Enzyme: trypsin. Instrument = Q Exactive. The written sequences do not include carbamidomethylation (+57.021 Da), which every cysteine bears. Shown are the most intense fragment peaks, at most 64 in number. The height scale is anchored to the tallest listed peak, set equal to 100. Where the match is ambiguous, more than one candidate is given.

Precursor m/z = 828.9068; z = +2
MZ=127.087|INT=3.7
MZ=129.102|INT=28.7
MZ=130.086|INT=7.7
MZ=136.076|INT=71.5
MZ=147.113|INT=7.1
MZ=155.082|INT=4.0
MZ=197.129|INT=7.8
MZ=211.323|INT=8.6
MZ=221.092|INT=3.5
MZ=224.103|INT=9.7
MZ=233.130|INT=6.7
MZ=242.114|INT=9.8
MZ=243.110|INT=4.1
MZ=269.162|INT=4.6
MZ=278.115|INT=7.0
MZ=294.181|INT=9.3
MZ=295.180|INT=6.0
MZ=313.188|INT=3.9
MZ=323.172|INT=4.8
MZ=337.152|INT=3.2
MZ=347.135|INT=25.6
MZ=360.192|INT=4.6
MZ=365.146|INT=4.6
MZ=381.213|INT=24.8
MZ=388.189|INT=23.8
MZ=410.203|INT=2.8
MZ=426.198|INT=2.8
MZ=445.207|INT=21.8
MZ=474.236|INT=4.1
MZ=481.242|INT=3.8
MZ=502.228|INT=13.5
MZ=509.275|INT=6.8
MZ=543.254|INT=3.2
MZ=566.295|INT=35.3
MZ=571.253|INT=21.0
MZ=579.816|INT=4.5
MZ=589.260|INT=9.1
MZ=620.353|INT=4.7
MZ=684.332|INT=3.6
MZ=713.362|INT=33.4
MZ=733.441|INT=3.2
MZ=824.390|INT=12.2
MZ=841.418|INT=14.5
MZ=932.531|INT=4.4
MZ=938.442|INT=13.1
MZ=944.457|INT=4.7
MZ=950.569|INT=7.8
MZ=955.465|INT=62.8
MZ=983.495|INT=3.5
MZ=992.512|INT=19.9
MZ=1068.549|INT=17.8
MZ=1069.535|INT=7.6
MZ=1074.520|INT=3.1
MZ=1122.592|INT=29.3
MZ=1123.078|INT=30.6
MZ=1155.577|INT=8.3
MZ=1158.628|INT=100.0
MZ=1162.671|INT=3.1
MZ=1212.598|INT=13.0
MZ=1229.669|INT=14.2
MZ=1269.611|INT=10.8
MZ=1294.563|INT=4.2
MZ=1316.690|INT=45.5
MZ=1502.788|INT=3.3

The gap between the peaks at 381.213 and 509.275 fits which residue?
Difference 128.062, in line with glutamine (Q) (residue mass 128.059).

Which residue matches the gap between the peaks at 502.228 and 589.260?
The spacing of 87.032 matches serine (S), whose residue mass is 87.032.

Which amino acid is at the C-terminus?
Lysine, written K.

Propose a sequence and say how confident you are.
[Gln->pyro-Glu]-QLYGGSINQFGQSFK - very strong, 99%

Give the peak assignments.
147.113 [y1], 294.181 [y2], 381.213 [y3], 509.275 [y4], 566.295 [y5], 713.362 [y6], 841.418 [y7], 955.465 [y8], 1068.549 [y9], 1155.577 [y10], 1212.598 [y11], 1269.611 [y12], 388.189 [b3], 445.207 [b4], 502.228 [b5], 589.260 [b6], 944.457 [b9], 129.102 [y1-H2O], 130.086 [y1-NH3], 824.390 [y7-NH3], 938.442 [y8-NH3], 571.253 [b6-H2O], 684.332 [b7-H2O], 197.129 [a2], 360.192 [a3], 474.236 [a5], 221.092 [YG internal], 243.110 [NQ internal], 278.115 [YGG internal], 365.146 [YGGS internal], 136.076 [imm. Y]
Another precursor seems to contribute: GPSVSAPEQAIQGFLR (2+, m/z 828.94): 155.082 [b2], 242.114 [b3], 620.353 [y5], 932.531 [y8], 1158.628 [y10], 1229.669 [y11], 1316.690 [y12], 1502.788 [y14]